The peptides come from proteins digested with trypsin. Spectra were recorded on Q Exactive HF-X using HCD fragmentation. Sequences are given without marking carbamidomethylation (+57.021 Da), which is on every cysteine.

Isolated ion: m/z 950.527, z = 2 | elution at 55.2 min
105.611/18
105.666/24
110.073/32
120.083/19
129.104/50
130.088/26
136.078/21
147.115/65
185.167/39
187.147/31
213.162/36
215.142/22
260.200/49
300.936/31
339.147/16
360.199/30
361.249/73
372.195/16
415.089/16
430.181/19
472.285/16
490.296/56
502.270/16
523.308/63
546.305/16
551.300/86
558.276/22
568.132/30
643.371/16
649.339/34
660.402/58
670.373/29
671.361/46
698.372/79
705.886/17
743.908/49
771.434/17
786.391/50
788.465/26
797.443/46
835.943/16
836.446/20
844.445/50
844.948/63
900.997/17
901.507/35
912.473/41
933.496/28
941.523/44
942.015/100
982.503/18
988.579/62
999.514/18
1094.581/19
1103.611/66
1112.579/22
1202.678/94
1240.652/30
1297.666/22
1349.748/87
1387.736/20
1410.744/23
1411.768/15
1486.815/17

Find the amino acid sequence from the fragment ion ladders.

A precursor at m/z 950.527 with charge 2+ means a neutral mass of 1899.039 Da.

y series | from C-terminus | start H2O + H+ (19.018):
y1 147.115: +128.097 = K
y2 260.200: +113.085 = L/I
y3 361.249: +101.049 = T
y4 490.296: +129.047 = E
y6 660.402: +170.106 = a gap consistent with A + V, or G + L/I
y7 788.465: +128.063 = Q
y9 988.579: +200.114 = a gap consistent with L/I + S, or T + V
y10 1103.611: +115.032 = D
y11 1202.678: +99.067 = V
y12 1349.748: +147.070 = F
y13 1486.815: +137.067 = H
Remainder from the last y ion to MH+: 413.23 = a gap, left open

The b series is read from the N-terminus and starts from a proton (1.007):
b2 213.162: +212.155 = a gap consistent with L/I + V
b? 551.300: +338.138 = a gap, left open
b? 698.372: +147.072 = F
b? 797.443: +99.071 = V
b? 912.473: +115.030 = D
b? 1112.579: +200.106 = a gap consistent with L/I + S, or T + V
b? 1240.652: +128.073 = Q
b? 1297.666: +57.014 = G
b? 1410.744: +113.078 = L/I

The complement of y 1486.815 lies 201.08 from b 213.162: a gap consistent with N + S

Sequence with mass gaps: {212.155}{201.08}HFVD{200.106}QGLETLK. L is written for L/I.

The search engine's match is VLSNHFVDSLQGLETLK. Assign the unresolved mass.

212.155: VL, 212.152 by calculation
201.08: SN, 201.075 by calculation
200.106: SL, 200.116 by calculation
Whole peptide: calculated 1899.010 Da, measured 1899.039.

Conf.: very high, 99%
Fragment annotation: 110.07 = imm. H; 120.08 = imm. F; 129.10 = y1-H2O+; 130.09 = y1-NH3+; 147.12 = y1+; 185.17 = a2+; 187.15 = TL-CO internal; 213.16 = b2+; 215.14 = TL internal; 260.20 = y2+; 339.15 = SNH internal; 361.25 = y3+; 472.29 = y4-H2O+; 490.30 = y4+; 523.31 = a5+; 551.30 = b5+; 643.37 = y6-NH3+; 649.34 = b12++; 660.40 = y6+; 670.37 = a6+; 698.37 = b6+; 705.89 = b13++; 743.91 = y13++; 771.43 = y7-NH3+; 788.47 = y7+; 797.44 = b7+; 844.45 = y15++; 844.95 = y15++ 13C; 901.00 = y16++; 901.51 = y16++ 13C; 912.47 = b8+; 941.52 = precursor-H2O++; 942.02 = precursor-NH3++; 988.58 = y9+; 1094.58 = b10-H2O+; 1103.61 = y10+; 1112.58 = b10+; 1202.68 = y11+; 1240.65 = b11+; 1297.67 = b12+; 1349.75 = y12+; 1410.74 = b13+; 1486.82 = y13+